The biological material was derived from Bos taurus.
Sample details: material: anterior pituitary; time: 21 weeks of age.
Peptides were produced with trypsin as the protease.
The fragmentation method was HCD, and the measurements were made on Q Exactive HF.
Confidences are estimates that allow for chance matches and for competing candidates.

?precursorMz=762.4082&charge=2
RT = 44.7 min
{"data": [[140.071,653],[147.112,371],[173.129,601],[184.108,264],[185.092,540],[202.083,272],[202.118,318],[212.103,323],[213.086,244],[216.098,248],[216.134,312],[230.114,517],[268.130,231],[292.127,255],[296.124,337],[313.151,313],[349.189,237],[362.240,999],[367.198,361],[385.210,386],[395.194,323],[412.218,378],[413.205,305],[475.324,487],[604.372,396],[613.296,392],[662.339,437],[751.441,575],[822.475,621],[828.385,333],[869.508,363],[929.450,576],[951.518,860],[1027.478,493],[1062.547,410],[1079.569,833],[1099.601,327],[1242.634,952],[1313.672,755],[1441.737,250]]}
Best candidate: AGGPAATEPLLAAGEAK
Estimated confidence: tentative, 60%
Measured neutral mass: 1522.802 Da
Assignments: 147.11 = y1 | 869.51 = y9 | 1099.60 = y11
Another precursor seems to contribute: QTTVSNSQQAYQEAFEISKK [z=3] - 230.11 = b2 | 362.24 = y3 | 475.32 = y4 | 822.48 = y7 | 951.52 = y8 | 1079.57 = y9 | 1242.63 = y10 | 1313.67 = y11 | 1441.74 = y12